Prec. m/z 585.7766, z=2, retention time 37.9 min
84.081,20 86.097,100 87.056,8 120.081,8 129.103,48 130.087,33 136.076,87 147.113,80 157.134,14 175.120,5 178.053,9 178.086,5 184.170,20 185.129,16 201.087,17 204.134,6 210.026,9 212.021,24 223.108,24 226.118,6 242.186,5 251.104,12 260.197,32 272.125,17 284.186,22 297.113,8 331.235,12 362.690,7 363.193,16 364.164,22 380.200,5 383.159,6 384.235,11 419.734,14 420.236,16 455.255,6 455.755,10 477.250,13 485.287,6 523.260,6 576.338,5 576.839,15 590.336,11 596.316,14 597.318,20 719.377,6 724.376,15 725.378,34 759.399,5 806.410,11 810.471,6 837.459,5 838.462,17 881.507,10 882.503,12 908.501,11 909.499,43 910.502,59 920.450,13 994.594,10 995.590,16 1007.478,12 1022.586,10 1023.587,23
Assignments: 84.081 [imm(K-NH3)], 86.097 [imm(L/I)], 87.056 [imm(N)], 129.103 [y1-H2O], 130.087 [y1-NH3], 136.076 [imm(Y)], 147.113 [y1], 204.134 [y2], 223.108 [a2], 251.104 [b2], 364.164 [y3], 477.250 [y4], 590.336 [y5], 719.377 [y6], 806.410 [y7], 920.450 [y8], 1007.478 [y9]
Proposed peptides:
1. YSNSELLC(+57.02)GK	very strong, 99%
Monoisotopic mass: 1169.5387 Da; Explained intensity: 43%; Source protein: Photosystem I reaction center subunit III (psaF, D1J7A8); Residues: 112-121; Organism: Ectocarpus siliculosus; Precursor neutral mass: 1169.539 Da; Order taken from the database: none
Apparently also in the isolation window: RLNPDQLAIK, charge 2, m/z 584.35; its peaks: 260.197 [y2], 331.235 [y3], 384.235 [b3], 596.316 [b5], 724.376 [b6], 837.459 [b7], 908.501 [b8]

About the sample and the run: Sample: Ectocarpus siliculosus. Protein digestion was performed with trypsin. Spectra from Q Exactive HF-X, fragmentation method HCD.